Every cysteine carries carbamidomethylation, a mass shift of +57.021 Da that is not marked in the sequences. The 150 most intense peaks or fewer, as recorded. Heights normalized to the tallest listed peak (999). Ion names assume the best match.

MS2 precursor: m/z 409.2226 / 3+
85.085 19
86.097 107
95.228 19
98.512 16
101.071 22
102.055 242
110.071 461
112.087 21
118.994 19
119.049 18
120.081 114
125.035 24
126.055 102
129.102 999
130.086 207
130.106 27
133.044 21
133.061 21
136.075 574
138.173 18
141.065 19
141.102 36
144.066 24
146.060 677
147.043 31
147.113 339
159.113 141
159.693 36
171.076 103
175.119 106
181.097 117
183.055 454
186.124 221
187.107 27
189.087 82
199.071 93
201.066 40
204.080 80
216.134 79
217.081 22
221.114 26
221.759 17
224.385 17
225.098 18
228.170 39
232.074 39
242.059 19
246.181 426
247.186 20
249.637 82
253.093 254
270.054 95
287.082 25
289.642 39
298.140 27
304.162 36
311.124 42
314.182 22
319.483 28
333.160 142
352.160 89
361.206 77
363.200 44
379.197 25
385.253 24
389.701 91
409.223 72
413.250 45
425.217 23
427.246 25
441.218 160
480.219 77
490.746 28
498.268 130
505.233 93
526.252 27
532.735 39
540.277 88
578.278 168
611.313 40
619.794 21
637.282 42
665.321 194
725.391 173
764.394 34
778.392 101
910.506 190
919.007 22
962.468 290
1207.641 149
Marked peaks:
a1	102.055
Imm-H	110.071
y1-18	129.102
y1-17	130.086
y1-18 isotope	130.106
y1	147.113
a2	189.087
b2-18	199.071
b2	217.081
y2-18	228.170
y2	246.181
y2 isotope	247.186
y4^2+	249.637
b3-18	298.140
internal GKGA	314.182
internal VHD	352.160
y3	361.206
y7^2+	363.200
precursor^3+	409.223
y8^2+	427.246
b10^2+	490.746
y4	498.268
b11^2+	540.277
b7-18	611.313
y7	725.391
y9	910.506
b10-18	962.468
Peptide call: ESVGKGAVHDVK
Reliability: 99%
Formula: C52H88N16O18; Theoretical neutral mass: 1224.6463 Da; Bonds covered: 8 of 11; Measured neutral mass: 1224.646 Da

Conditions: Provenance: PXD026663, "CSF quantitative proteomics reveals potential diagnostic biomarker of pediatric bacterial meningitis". Source organism: Homo sapiens. Experimental condition: material: cerebrospinal fluid. Proteins were digested with trypsin. Measurements were performed with Q Exactive as the instrument. Fragments with a clear isotope pattern were recalculated as singly charged ions.